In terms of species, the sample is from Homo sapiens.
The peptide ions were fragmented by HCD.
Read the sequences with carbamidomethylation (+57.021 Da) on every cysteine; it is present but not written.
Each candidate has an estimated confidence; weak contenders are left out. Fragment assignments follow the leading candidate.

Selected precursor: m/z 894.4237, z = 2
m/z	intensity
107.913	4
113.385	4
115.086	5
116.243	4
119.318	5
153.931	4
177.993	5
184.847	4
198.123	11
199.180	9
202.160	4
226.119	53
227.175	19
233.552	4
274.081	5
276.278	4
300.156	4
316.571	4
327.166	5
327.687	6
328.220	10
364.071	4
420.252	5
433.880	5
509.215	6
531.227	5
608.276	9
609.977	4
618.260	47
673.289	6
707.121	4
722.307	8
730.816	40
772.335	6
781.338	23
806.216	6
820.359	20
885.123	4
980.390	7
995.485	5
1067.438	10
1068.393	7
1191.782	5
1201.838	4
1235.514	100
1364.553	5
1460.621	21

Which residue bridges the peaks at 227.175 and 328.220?
Measured gap 101.045 versus residue mass 101.048: a match to threonine (T).

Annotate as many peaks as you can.
y4 = 509.215, y5 = 608.276, y7 = 820.359, y8 = 980.390, y11 = 1235.514, y11(2+) = 618.260, y13 = 1460.621, y13(2+) = 730.816, y14(2+) = 781.338, b2 = 227.175, b3 = 328.220, y12-H2O(2+) = 673.289, y13-NH3(2+) = 722.307, y14-H2O(2+) = 772.335, a2 = 199.180, internal-PQ-CO = 198.123, internal-PQ = 226.119, internal-TPQ = 327.166

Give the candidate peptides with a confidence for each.
* LLTPQPASCPDVSSCR [0.99]